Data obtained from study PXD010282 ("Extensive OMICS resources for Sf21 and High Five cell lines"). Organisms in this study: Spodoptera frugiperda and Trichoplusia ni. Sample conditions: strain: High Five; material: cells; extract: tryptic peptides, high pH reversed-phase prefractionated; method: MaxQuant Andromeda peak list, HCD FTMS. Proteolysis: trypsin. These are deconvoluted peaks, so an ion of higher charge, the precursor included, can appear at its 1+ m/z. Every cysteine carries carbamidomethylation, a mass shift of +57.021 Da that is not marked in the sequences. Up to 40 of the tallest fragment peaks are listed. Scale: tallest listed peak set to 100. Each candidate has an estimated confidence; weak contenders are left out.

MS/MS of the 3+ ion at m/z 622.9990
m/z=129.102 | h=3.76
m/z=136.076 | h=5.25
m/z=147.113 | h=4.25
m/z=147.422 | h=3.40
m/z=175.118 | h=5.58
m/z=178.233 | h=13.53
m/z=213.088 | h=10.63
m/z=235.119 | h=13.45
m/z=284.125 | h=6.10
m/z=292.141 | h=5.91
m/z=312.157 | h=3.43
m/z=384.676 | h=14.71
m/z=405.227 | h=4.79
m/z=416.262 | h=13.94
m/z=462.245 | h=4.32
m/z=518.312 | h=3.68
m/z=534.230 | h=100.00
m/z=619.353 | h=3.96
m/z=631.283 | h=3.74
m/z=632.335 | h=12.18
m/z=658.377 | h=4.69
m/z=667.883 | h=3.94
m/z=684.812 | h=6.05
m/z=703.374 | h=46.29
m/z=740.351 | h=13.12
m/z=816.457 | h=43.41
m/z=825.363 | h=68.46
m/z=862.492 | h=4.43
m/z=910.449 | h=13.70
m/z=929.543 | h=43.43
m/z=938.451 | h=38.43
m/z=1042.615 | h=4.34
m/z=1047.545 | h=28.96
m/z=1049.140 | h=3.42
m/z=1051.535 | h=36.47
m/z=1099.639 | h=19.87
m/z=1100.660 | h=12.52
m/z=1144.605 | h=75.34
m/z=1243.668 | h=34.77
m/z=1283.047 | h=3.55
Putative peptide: FRDDPHGILIATDVAAR - near certain
Molecular formula: C82H131N25O25; Monoisotopic mass: 1865.9748 Da; Backbone bonds with an ion: 10 of 16; Source protein: ATP-dependent RNA helicase (LOC113494392, A0A7E5VJX9); Protein positions: 715-731; Organism: Trichoplusia ni; Observed mass: 1865.975 Da; Residues the ladder does not order: F1-D4, T12-D13, V14-A16
Annotation:
  175.12 y1
  213.09 DP internal
  235.12 PH internal
  292.14 PHG internal
  384.68 b6^2
  405.23 PHGI internal
  416.26 y4
  518.31 PHGIL internal
  534.23 b4
  631.28 b5
  632.34 y6
  658.38 y13-18^2
  703.37 y7
  816.46 y8
  825.36 b7
  910.45 a8
  929.54 y9
  938.45 b8
  1042.62 y10
  1051.54 b9
  1099.64 y11